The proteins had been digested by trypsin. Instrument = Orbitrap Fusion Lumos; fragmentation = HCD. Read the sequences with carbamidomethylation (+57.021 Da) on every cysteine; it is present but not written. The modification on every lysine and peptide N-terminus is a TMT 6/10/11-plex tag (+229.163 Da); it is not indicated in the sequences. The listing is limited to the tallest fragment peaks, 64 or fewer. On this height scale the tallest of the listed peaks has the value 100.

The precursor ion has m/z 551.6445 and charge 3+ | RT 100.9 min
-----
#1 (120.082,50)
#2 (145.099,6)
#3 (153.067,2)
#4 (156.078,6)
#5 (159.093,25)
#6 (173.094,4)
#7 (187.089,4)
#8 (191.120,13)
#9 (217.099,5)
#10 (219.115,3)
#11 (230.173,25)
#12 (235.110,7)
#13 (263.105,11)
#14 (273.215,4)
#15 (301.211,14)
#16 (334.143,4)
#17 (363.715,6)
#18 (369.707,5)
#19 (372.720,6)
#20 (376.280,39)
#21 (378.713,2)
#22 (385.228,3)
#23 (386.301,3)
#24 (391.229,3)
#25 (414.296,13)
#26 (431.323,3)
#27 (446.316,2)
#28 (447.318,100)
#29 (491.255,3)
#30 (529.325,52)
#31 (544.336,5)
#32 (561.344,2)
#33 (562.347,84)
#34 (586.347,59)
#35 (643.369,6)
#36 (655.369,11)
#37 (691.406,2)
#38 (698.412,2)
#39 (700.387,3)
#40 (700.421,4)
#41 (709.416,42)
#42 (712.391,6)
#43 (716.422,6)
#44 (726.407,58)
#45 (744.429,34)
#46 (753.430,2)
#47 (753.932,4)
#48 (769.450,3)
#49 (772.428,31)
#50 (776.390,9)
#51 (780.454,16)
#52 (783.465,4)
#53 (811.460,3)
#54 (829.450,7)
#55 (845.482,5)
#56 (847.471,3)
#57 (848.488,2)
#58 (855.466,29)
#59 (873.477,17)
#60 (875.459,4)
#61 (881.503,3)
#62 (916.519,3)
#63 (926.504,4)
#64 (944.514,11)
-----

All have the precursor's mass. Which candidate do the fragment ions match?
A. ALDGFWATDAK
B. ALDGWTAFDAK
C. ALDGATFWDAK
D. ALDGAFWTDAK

The peptide is ALDGWTAFDAK (B). Series b and y, matched ions: 7 for A, 13 for B, 7 for C and 7 for D.

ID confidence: very strong
Explained peaks:
376.280: y1
447.318: y2
562.347: y3
709.416: y4
780.454: y5
881.503: y6
301.211: b1
414.296: b2
529.325: b3
586.347: b4
772.428: b5
873.477: b6
944.514: b7
544.336: y3-H2O
691.406: y4-H2O
855.466: b6-H2O
926.504: b7-H2O
273.215: a1
386.301: a2
744.429: a5
845.482: a6
916.519: a7
145.099: internal-TA-CO
173.094: internal-TA
191.120: internal-AF-CO
219.115: internal-AF
235.110: internal-FD-CO
263.105: internal-FD
334.143: internal-AFD
120.082: immonium F
159.093: immonium W
230.173: cleaved tag